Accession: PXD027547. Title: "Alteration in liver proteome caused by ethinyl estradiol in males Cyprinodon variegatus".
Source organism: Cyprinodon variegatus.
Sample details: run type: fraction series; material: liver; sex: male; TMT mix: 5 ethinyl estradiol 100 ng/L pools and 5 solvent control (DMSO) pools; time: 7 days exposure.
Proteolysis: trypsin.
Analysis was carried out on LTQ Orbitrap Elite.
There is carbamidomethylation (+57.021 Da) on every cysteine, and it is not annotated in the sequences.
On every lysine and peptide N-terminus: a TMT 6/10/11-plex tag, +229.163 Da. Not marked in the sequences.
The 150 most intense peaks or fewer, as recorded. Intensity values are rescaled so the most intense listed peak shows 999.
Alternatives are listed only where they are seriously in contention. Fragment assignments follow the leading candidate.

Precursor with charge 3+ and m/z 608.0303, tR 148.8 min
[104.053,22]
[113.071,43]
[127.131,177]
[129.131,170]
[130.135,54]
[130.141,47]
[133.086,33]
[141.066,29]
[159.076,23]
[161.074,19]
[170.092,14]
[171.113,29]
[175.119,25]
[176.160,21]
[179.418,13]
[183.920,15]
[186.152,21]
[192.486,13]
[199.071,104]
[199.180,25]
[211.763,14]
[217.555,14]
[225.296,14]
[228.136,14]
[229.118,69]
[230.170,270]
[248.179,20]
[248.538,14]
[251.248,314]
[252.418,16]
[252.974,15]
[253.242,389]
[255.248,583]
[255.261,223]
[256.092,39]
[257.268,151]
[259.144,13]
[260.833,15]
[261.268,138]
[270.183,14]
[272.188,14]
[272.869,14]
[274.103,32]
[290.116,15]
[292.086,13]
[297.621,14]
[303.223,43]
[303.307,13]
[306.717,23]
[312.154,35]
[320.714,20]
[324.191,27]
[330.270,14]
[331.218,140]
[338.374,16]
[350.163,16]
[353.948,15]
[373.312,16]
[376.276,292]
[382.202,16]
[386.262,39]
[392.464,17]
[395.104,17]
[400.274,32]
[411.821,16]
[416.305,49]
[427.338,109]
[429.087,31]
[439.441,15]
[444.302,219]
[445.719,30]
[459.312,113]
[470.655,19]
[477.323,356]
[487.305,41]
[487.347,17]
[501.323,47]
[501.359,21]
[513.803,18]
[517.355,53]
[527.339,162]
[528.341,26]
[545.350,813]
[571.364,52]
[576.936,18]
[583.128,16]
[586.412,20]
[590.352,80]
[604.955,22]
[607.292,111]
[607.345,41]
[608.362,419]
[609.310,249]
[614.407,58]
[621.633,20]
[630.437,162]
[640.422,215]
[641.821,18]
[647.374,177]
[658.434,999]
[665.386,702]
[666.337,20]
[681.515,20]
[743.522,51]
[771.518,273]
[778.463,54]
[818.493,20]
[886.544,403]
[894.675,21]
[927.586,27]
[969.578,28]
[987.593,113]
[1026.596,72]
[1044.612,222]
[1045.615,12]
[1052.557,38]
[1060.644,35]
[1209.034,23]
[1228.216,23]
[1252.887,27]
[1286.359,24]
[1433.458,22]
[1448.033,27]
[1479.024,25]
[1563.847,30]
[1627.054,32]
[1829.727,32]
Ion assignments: 658.434 b4, 545.350 b3, 665.386 y4, 886.544 b6, 477.323 y2, 376.276 y1, 771.518 b5, 230.170 tag ion, 1044.612 b8, 444.302 b2, 640.422 b4-18, 647.374 y4-18, 127.131 reporter ion, 129.131 reporter ion, 630.437 a4, 527.339 b3-18, 331.218 b1, 459.312 y2-18, 987.593 b7, 590.352 y3-18, 1026.596 b8-18, 229.118 internal-LD, 130.135 reporter ion, 778.463 y5, 517.355 a3, 743.522 a5, 416.305 a2, 130.141 reporter ion, 303.223 a1, 256.092 internal-DTG-18, 274.103 internal-DTG, 171.113 internal-GI, 141.066 internal-TG-18, 969.578 b7-18, 324.191 y4-18^2, 528.341 b3-18 isotope, 159.076 internal-TG, 104.053 imm. M, 290.116 internal-GMT, 228.136 internal-GIG, 1045.615 b8 isotope
Sequences that fit:
1. TLTLLDTGIGMTK (prob. 50%)
2. TLTLIDTGIGMTK (prob. 50%)
Precursor neutral mass: 1821.069 Da